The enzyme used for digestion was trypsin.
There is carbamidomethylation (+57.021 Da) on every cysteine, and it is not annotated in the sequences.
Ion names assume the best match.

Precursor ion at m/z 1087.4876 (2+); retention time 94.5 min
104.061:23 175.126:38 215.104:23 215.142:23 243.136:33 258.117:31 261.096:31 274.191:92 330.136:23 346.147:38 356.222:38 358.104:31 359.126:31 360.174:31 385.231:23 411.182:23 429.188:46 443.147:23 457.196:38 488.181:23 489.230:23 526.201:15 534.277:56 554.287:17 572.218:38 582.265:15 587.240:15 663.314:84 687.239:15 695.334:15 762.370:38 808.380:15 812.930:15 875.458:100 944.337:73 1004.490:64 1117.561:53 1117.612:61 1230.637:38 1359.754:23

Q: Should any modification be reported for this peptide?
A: Yes. Modification entry: cyclisation to pyroglutamate on the N-terminus.

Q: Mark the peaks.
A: y1 +R 175.126 | y2 +V 274.191 | y4 +ME 534.277 | y5 +E 663.314 | y6 +V 762.370 | y7 +L 875.458 | y8 +E 1004.490 | y9 +L 1117.612 | y10 +L 1230.637 | y11 +E 1359.754 | b3 +[Gln->pyro-Glu]-QDM 358.104 | b4 +V 457.196 | b5 +D 572.218 | b6 +D 687.239 | b8 +QE 944.337 | y3-H2O 385.231 | a4 429.188 | internal-VD 215.104 | internal-EL-CO 215.142 | internal-EL 243.136 | internal-EM 261.096 | internal-VDD 330.136 | internal-DMV 346.147 | internal-ELL 356.222 | internal-DDQ 359.126

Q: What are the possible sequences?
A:
1) [Gln->pyro-Glu]-QDMVDDQELLELVEMEVR	secure, 99%